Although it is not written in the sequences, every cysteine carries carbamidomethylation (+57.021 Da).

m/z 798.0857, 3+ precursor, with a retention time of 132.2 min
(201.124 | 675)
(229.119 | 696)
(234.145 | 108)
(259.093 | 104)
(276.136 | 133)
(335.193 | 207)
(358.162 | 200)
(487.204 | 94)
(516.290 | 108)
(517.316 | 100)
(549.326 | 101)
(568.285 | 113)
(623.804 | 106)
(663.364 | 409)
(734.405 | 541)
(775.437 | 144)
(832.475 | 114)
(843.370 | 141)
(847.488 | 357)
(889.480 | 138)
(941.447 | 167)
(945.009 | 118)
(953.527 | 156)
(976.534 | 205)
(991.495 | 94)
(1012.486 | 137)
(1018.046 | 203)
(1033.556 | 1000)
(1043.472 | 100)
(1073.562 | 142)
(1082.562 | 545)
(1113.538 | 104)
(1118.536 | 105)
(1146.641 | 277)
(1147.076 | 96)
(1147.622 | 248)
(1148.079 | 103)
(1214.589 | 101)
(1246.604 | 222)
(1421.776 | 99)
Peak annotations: 201.124: a2, 229.119: b2, 234.145: y2, 259.093: internal-EE, 276.136: internal-FQ, 335.193: y3, 358.162: b3, 487.204: b4, 517.316: internal-LKFQ, 549.326: y5, 623.804: b10^2, 663.364: y6, 734.405: y7, 775.437: y14^2, 843.370: b7, 847.488: y8, 889.480: y16^2, 945.009: y17-17^2, 953.527: y17^2, 976.534: y9, 1018.046: y18^2, 1033.556: y10, 1073.562: y19-18^2, 1082.562: y19^2, 1118.536: b9, 1146.641: y11, 1147.076: y20^2, 1246.604: b10, 1421.776: y13
Sequence: VEEEQDLKFQIGELANTLTSK (secure)
Modified residues: none
Formula: C104H170N26O38
Mass error: +7.7 ppm
Explained intensity: 84%
Backbone bonds with an ion: 17 of 20
Protein's organism: Homo sapiens
Measured neutral mass: 2391.235 Da
Order taken from the database: D6-L7, T17-L18, S20-K21
Another precursor seems to contribute: QGTFPHGIDILTTADYFAVGNR, 3+, precursor 798.41. Ions: 516.290: y5, 941.447: y8, 1012.486: y9, 1113.538: y10, 1214.589: y11

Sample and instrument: In terms of species, the sample is from Homo sapiens. Fragment ions were generated by HCD.